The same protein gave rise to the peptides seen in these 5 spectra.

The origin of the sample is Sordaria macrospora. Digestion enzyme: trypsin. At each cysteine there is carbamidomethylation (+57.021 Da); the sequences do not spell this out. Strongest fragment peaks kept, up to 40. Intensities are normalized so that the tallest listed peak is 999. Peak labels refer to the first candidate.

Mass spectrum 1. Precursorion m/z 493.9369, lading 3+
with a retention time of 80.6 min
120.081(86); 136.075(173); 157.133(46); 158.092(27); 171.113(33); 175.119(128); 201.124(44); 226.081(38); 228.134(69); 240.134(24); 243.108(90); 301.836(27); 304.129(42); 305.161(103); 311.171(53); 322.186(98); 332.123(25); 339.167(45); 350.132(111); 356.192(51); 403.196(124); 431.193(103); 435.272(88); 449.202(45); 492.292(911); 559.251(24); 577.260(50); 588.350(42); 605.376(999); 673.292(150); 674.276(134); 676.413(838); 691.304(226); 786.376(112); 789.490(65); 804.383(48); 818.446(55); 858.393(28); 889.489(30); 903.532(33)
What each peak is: 120.081 = immonium F, 136.075 = immonium Y, 158.092 = y1-NH3, 171.113 = internal LG, 175.119 = y1, 228.134 = internal VQ, 243.108 = internal QN, 305.161 = y2-NH3, 322.186 = y2, 332.123 = b3-H2O, 350.132 = b3, 356.192 = internal QNL, 431.193 = b4-H2O, 435.272 = y3, 449.202 = b4, 492.292 = y4, 559.251 = b5-H2O, 577.260 = b5, 588.350 = y5-NH3, 605.376 = y5, 673.292 = b6-H2O, 674.276 = b6-NH3, 676.413 = y6, 691.304 = b6, 786.376 = b7-H2O, 789.490 = y7, 804.383 = b7, 858.393 = b8-NH3, 903.532 = y8
Top hit: EGYVQNLALGLFR - 99%

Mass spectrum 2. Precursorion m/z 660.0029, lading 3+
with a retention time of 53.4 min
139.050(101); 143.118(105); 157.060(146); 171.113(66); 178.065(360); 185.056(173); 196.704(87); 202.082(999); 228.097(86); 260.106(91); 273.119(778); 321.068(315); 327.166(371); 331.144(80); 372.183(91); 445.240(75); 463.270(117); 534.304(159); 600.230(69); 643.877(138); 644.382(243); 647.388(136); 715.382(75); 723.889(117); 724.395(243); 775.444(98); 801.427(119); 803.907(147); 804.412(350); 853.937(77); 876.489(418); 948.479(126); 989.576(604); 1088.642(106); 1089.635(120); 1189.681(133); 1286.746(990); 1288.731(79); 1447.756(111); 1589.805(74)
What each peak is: 143.118 = internal AV-CO, 171.113 = internal AV, 185.056 = b2-NH3, 202.082 = b2, 260.106 = internal VC, 273.119 = b3, 321.068 = internal CC, 331.144 = internal AVC, 372.183 = b4, 463.270 = y4, 534.304 = y5, 643.877 = y12(2+), 647.388 = y6, 715.382 = y13-NH3(2+), 723.889 = y13(2+), 775.444 = y7, 803.907 = y14(2+), 876.489 = y8, 989.576 = y9, 1088.642 = y10, 1189.681 = y11, 1286.746 = y12
Top hit: SNAVCCPTVLTQLAGMKK - 99%

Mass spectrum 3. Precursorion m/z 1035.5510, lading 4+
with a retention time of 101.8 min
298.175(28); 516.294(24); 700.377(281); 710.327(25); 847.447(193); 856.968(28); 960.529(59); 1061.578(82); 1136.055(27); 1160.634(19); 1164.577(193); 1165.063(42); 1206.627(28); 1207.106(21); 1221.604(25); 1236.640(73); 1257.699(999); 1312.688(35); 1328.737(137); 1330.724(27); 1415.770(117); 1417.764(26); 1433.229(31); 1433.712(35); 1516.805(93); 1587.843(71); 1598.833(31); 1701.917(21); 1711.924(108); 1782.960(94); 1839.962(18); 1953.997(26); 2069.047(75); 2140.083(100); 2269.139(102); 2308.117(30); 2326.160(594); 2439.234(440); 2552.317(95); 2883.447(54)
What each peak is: 298.175 = internal PVT, 516.294 = y4, 700.377 = y6, 710.327 = b6, 847.447 = y7, 960.529 = y8, 1061.578 = y9, 1160.634 = y10, 1236.640 = b11, 1257.699 = y11, 1328.737 = y12, 1415.770 = y13, 1433.229 = b29-NH3(2+), 1516.805 = y14, 1587.843 = y15, 1598.833 = b15, 1711.924 = b16, 1782.960 = b17, 1839.962 = b18, 1953.997 = b19, 2069.047 = b20, 2140.083 = b21, 2269.139 = b22, 2308.117 = b23-H2O, 2326.160 = b23, 2439.234 = b24, 2552.317 = b25
Top hit: DWTVAHGLTVRPPPAIAGNDAEGILATSAPVTLFPSPFPR - 99%

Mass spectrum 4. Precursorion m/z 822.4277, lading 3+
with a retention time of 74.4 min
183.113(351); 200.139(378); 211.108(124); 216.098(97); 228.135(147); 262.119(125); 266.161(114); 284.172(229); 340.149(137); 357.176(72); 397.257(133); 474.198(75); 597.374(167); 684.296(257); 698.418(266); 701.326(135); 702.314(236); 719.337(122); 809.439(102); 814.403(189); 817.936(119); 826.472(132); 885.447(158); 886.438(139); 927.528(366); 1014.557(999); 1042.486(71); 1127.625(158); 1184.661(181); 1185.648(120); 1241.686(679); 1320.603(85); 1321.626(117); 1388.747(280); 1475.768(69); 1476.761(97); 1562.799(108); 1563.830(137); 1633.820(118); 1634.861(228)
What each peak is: 200.139 = a2, 211.108 = b2-NH3, 216.098 = internal NT, 228.135 = b2, 262.119 = internal FN, 266.161 = y2-H2O, 284.172 = y2, 340.149 = b3-NH3, 357.176 = b3, 397.257 = y3, 597.374 = y5, 698.418 = y6, 701.326 = b6-H2O, 702.314 = b6-NH3, 719.337 = b6, 809.439 = y7-NH3, 814.403 = b7-H2O, 826.472 = y7, 885.447 = b8-H2O, 886.438 = b8-NH3, 927.528 = y8, 1014.557 = y9, 1127.625 = y10, 1184.661 = y11, 1241.686 = y12, 1320.603 = b13-H2O, 1321.626 = b13-NH3, 1388.747 = y13, 1475.768 = y14, 1476.761 = y14 iso1, 1562.799 = y15
Top hit: QVEFNTIASSFGGLSTQTSLLHK - 99%

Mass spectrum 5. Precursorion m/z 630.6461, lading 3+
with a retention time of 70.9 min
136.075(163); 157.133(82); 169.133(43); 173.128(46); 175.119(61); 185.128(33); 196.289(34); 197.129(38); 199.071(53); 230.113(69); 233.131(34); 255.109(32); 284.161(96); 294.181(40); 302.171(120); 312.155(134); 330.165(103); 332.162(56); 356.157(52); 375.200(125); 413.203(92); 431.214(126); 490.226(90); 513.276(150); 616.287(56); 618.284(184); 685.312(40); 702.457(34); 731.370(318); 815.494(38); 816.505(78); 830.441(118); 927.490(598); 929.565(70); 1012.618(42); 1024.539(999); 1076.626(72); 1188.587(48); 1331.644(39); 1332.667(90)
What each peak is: 136.075 = immonium Y, 169.133 = internal PV-CO, 175.119 = y1, 197.129 = internal PV, 199.071 = b2-H2O, 230.113 = internal TQ, 294.181 = internal PPV, 302.171 = a3, 312.155 = b3-H2O, 330.165 = b3, 375.200 = y3, 413.203 = b4-H2O, 431.214 = b4, 490.226 = y4, 616.287 = b6, 618.284 = y5, 685.312 = b7-H2O, 731.370 = y6, 830.441 = y7, 927.490 = y8, 1024.539 = y9, 1331.644 = y12
Top hit: (ac)-SSITQGSYPPVLQDAER - 99%

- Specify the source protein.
  Glutathione synthetase (SMACR_05364, A0A8S8ZJJ5).

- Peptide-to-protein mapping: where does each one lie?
  SSITQGSYPPVLQDAER (2-18), DWTVAHGLTVRPPPAIAGNDAEGILATSAPVTLFPSPFPR (27-66), EGYVQNLALGLFR (120-132), QVEFNTIASSFGGLSTQTSLLHK (148-170), SNAVCCPTVLTQLAGMKK (319-336).

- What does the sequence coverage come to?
  The peptides cover 111 of the 515 residues, i.e. 22%.